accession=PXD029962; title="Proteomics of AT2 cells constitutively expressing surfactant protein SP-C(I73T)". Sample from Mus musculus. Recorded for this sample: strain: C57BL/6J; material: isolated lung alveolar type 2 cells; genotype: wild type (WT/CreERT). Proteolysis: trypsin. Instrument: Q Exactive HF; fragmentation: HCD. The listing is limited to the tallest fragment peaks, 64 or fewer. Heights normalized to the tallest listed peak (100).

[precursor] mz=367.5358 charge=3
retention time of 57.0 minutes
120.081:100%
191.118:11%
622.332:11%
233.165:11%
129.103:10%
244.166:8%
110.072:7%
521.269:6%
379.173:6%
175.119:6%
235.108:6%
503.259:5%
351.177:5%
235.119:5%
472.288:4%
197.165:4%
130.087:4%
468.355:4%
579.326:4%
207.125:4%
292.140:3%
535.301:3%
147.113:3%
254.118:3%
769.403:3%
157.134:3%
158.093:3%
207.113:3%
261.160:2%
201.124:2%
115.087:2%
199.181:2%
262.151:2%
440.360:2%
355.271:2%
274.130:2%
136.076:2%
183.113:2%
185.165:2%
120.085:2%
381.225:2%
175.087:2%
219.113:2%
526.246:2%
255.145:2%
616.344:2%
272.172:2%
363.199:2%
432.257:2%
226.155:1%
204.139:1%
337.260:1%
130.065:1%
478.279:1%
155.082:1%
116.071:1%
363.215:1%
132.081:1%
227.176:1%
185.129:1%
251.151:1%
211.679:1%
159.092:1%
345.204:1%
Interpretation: FLAFSGPHPK 0.99
PTMs: none | Elemental formula: C54H77N13O12 | Calculated monoisotopic mass: 1099.5815 Da | Precursor mass error: +3.7 ppm | Cleavages seen: 8 of 9 | Protein match: Dual specificity protein phosphatase CDC14A (Cdc14a, Q6GQT0) | Taxon: Mus musculus | Observed mass: 1099.586 Da | Order taken from the database: F1-L2
Peak assignments:
| m/z | ion |
|---|---|
| 147.113 | y1 |
| 244.166 | y2 |
| 381.225 | y3 |
| 191.118 | y3++ |
| 478.279 | y4 |
| 535.301 | y5 |
| 622.332 | y6 |
| 769.403 | y7 |
| 261.160 | b2 |
| 129.103 | y1-H2O |
| 130.087 | y1-NH3 |
| 226.155 | y2-H2O |
| 363.215 | y3-H2O |
| 233.165 | a2 |
| 155.082 | int GP |
| 157.134 | int LA-CO |
| 185.129 | int LA |
| 207.113 | int FS-CO |
| 207.125 | int PH-CO |
| 219.113 | int AF |
| 235.108 | int FS |
| 235.119 | int PH |
| 292.140 | int GPH |
| 379.173 | int SGPH |
| 110.072 | imm. H |
| 120.081 | imm. F |